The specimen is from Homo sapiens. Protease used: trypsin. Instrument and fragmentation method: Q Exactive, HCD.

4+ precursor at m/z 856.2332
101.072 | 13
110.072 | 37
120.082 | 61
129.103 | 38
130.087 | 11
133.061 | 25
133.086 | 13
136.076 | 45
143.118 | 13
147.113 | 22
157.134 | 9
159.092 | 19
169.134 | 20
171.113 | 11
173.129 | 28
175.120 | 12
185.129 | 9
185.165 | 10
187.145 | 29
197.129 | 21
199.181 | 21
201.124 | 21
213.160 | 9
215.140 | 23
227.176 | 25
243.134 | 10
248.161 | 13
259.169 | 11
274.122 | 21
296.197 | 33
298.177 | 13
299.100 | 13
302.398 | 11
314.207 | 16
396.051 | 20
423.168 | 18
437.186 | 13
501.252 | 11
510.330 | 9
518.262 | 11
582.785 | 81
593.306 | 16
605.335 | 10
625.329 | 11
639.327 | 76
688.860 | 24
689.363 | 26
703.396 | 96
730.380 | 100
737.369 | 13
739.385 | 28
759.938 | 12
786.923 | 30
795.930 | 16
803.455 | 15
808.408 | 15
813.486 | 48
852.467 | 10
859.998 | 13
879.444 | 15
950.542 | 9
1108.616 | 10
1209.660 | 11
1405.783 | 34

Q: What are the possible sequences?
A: YLHSHHFLELVTLLLSIPVTSAHPGVLQATK
Confidence in the match: very strong

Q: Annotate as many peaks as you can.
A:
- y1+, 147.113
- y2+, 248.161
- y8+, 813.486
- y9+, 950.542
- y11+, 1108.616
- y12+, 1209.660
- y12++, 605.335
- y14+, 1405.783
- y14++, 703.396
- y15++, 759.938
- y16++, 803.455
- y17++, 859.998
- b4+, 501.252
- b8++, 518.262
- b9++, 582.785
- b10++, 639.327
- b11++, 688.860
- b12++, 739.385
- b13++, 795.930
- b14++, 852.467
- y1-H2O+, 129.103
- y1-NH3+, 130.087
- b12-H2O++, 730.380
- b13-H2O++, 786.923
- int PV-CO, 169.134
- int VT-CO, 173.129
- int LV-CO, 185.165
- int TL-CO, 187.145
- int PV, 197.129
- int LL-CO, 199.181
- int VT, 201.124
- int LV, 213.160
- int TL, 215.140
- int LL, 227.176
- int LE, 243.134
- int LVT-H2O, 296.197
- int SIP, 298.177
- int LVT, 314.207
- int PVTSAH, 593.306
- Imm-Q, 101.072
- Imm-H, 110.072
- Imm-F, 120.082
- Imm-Y, 136.076
- b11++ isotope, 689.363

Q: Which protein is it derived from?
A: Protein virilizer homolog (VIRMA, Q69YN4), residues 675 to 705.

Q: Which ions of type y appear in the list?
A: y1, y2, y8, y9, y11, y12, y14, y15, y16 and y17.

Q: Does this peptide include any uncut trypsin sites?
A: Zero missed sites.

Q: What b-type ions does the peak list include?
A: b4, b8, b9, b10, b11, b12, b13 and b14.